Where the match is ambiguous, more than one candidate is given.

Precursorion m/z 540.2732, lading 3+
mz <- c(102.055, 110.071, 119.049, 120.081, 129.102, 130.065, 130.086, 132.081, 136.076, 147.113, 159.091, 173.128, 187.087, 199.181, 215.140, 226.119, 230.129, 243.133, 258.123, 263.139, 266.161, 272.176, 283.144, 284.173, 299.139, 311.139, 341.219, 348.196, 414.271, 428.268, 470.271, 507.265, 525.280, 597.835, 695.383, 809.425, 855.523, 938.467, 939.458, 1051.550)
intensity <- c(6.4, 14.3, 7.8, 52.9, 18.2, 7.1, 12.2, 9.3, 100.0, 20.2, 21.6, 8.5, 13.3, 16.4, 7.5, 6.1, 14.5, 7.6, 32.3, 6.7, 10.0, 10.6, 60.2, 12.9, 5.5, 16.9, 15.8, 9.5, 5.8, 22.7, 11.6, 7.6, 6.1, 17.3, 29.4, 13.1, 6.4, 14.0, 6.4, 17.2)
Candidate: YFAWLENPQSVHK - almost certain
Modifications: none; Formula: C77H107N19O20; Monoisotopic mass: 1617.7940 Da; Precursor mass error: +2.3 ppm; Intensity explained: 75%; From protein: 2-oxoglutarate dehydrogenase-like, mitochondrial (OGDHL, Q9ULD0); Protein positions: 56-68; Protein's organism: Homo sapiens
Peak identities:
ion	m/z
Imm-E	102.06
Imm-H	110.07
Imm-F	120.08
y1-H2O	129.10
y1-NH3	130.09
Imm-Y	136.08
y1	147.11
Imm-W	159.09
internal-LE-CO	215.14
internal-PQ	226.12
internal-AW-CO	230.13
internal-LE	243.13
internal-AW	258.12
y2-H2O	266.16
a2	283.14
y2	284.17
b2	311.14
y6²⁺	348.20
y4	470.27
y6	695.38
y7	809.43
y8	938.47
y9	1051.55

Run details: organism=Homo sapiens. Sample details: method: Q Exactive, LC-MS/MS. Precursors were fragmented using HCD.